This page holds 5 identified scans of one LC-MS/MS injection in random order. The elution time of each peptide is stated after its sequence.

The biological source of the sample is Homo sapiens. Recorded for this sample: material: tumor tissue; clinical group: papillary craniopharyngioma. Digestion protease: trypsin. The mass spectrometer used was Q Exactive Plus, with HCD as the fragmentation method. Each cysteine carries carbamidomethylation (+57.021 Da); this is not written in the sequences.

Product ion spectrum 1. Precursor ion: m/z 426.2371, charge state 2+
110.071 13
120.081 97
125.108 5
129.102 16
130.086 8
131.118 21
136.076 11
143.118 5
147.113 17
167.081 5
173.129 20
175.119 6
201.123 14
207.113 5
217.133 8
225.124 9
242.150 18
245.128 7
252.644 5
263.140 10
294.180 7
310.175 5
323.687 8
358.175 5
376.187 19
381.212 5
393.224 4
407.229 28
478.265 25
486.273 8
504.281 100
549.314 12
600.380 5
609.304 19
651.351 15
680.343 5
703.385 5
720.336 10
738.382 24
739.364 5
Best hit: LSFPPYK
Confidence in the match: 99%
Other possibilities: nothing close
Ions assigned:
147.11 → y1
310.18 → y2
407.23 → y3
504.28 → y4
252.64 → y4^2+
651.35 → y5
738.38 → y6
201.12 → b2
129.10 → y1-H2O
130.09 → y1-NH3
486.27 → y4-H2O
173.13 → a2
217.13 → FP-CO internal
245.13 → FP internal
358.18 → PPY internal
120.08 → immonium F
136.08 → immonium Y
Elution time: 62.9 minutes

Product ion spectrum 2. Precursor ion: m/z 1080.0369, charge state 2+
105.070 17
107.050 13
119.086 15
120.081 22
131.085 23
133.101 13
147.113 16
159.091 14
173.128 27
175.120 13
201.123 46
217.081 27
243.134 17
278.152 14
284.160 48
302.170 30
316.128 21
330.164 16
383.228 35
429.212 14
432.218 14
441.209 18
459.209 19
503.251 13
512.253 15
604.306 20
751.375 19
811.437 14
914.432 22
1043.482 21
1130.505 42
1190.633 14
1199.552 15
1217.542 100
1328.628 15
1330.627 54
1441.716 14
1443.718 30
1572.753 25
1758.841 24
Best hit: TVTVWELISSEYFTAEQR
Confidence in the match: 99%
Other possibilities: nothing close
Ions assigned:
175.12 → y1
432.22 → y3
503.25 → y4
604.31 → y5
751.38 → y6
914.43 → y7
1043.48 → y8
1130.51 → y9
1217.54 → y10
1330.63 → y11
1443.72 → y12
1572.75 → y13
1758.84 → y14
201.12 → b2
302.17 → b3
1199.55 → y10-H2O
284.16 → b3-H2O
383.23 → b4-H2O
811.44 → b7-H2O
173.13 → a2
217.08 → SE internal
243.13 → EL internal
316.13 → WE internal
429.21 → WEL internal
120.08 → immonium F
159.09 → immonium W
Elution time: 248.1 minutes

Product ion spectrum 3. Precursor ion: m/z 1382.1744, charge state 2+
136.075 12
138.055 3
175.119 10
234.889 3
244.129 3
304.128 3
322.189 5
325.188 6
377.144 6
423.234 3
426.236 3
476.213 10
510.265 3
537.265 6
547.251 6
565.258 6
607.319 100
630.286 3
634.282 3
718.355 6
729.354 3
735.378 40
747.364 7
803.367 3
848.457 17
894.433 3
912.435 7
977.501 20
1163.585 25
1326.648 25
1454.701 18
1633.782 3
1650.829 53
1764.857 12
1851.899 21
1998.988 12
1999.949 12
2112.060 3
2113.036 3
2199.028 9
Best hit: ASYSGVSLFSNPVQYWEIQPSTFR
Confidence in the match: 99%
Other possibilities: nothing close
Ions assigned:
175.12 → y1
322.19 → y2
423.23 → y3
510.27 → y4
607.32 → y5
735.38 → y6
848.46 → y7
977.50 → y8
1163.59 → y9
1326.65 → y10
1454.70 → y11
1650.83 → y13
1764.86 → y14
1851.90 → y15
1998.99 → y16
2112.06 → y17
565.26 → b6
912.44 → b9
718.36 → y6-NH3
1633.78 → y13-NH3
304.13 → b3-H2O
547.25 → b6-H2O
634.28 → b7-H2O
747.36 → b8-H2O
894.43 → b9-H2O
537.27 → a6
244.13 → SGV internal
325.19 → PVQ internal
426.24 → IQPS internal
803.37 → PVQYWE internal
136.08 → immonium Y
Elution time: 218.5 minutes

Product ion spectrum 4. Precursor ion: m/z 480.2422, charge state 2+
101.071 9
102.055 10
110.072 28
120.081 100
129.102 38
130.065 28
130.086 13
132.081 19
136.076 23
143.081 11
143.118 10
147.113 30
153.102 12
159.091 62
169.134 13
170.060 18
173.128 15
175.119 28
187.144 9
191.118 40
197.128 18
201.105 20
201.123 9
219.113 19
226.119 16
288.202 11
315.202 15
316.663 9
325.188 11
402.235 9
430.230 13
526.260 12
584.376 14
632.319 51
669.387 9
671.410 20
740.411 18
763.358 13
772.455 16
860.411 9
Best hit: VPMPSCLR
Confidence in the match: 99%
Other possibilities: nothing close
Ions assigned:
175.12 → y1
288.20 → y2
632.32 → y5
316.66 → y5^2+
763.36 → y6
860.41 → y7
197.13 → b2
169.13 → a2
Elution time: 44.8 minutes

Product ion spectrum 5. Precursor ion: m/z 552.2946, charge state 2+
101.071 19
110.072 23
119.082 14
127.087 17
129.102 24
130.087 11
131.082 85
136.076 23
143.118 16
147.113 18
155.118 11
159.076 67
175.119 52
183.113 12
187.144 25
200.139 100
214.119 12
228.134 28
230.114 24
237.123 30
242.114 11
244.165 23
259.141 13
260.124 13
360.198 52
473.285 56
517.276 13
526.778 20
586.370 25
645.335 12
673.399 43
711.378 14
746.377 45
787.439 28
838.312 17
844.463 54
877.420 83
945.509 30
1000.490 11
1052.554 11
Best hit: SATGNSILGQR
Confidence in the match: 99%
Other possibilities: nothing close
Ions assigned:
175.12 → y1
360.20 → y3
473.29 → y4
586.37 → y5
673.40 → y6
787.44 → y7
844.46 → y8
945.51 → y9
159.08 → b2
260.12 → b3
242.11 → b3-H2O
131.08 → a2
230.11 → ATG internal
101.07 → immonium Q
Probable co-eluting peptide: NIMTQNVER, charge 2, m/z 552.78; its peaks: b2 228.13, y4 517.28, y5 645.34, y6 746.38, y7 877.42
Elution time: 31.3 minutes